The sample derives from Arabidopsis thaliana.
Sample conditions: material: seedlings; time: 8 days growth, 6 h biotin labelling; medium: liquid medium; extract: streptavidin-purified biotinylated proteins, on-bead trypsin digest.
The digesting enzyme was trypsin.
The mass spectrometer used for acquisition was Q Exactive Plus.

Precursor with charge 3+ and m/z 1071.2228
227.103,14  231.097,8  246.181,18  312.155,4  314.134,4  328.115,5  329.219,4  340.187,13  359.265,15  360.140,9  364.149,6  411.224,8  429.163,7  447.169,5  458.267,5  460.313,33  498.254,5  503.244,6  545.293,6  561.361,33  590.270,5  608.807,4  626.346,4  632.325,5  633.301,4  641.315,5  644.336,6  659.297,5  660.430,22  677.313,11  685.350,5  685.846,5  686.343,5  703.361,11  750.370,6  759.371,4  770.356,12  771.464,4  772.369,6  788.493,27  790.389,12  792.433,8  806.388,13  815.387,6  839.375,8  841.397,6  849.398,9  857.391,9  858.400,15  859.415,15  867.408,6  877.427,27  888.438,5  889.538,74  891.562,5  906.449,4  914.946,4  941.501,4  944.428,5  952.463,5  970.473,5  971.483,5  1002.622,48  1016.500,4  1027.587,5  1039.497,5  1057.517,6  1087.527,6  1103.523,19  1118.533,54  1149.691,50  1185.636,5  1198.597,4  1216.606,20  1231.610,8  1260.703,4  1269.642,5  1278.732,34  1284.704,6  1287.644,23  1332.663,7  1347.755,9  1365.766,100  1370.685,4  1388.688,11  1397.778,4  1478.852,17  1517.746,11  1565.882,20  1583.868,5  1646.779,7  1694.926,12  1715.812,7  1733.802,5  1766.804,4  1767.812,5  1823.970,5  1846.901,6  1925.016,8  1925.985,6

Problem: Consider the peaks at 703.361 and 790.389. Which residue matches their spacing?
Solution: That is a gap of 87.028, so it matches serine (S) (residue mass 87.032).

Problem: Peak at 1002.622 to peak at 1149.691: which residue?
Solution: The difference is 147.069, which corresponds to phenylalanine (F), residue mass 147.068.

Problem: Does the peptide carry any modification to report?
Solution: No modifications to list.

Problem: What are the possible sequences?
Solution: SLKESSASSPELATEESISEFLTQVTTLVK (0.99)

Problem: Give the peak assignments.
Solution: y2 246.181; y3 359.265; y4 460.313; y5 561.361; y6 660.430; y7 788.493; y8 889.538; y9 1002.622; y10 1149.691; y11 1278.732; y12 1365.766; y13 1478.852; y14 1565.882; y15 1694.926; y16 1823.970; y17 1925.016; b3 329.219; b5 545.293; b6 632.325; b7 703.361; b8 790.389; b9 877.427; b11 1103.523; b12 1216.606; b12++ 608.807; b13 1287.644; b14 1388.688; b15 1517.746; b15++ 759.371; b16 1646.779; b17 1733.802; b17++ 867.408; b18 1846.901; y7-NH3 771.464; y12-H2O 1347.755; b7-H2O 685.350; b7-NH3 686.343; b9-H2O 859.415; b12-H2O 1198.597; b13-H2O 1269.642; b14-H2O 1370.685; b14-H2O++ 685.846; b15-H2O++ 750.370; b16-NH3++ 815.387; b17-H2O 1715.812; b17-H2O++ 858.400; b18-H2O++ 914.946; internal PE 227.103; internal TE 231.097; internal SPE 314.134; internal PEL 340.187; internal TEE 360.140; internal SEF 364.149; internal PELA 411.224; internal PELATE 641.315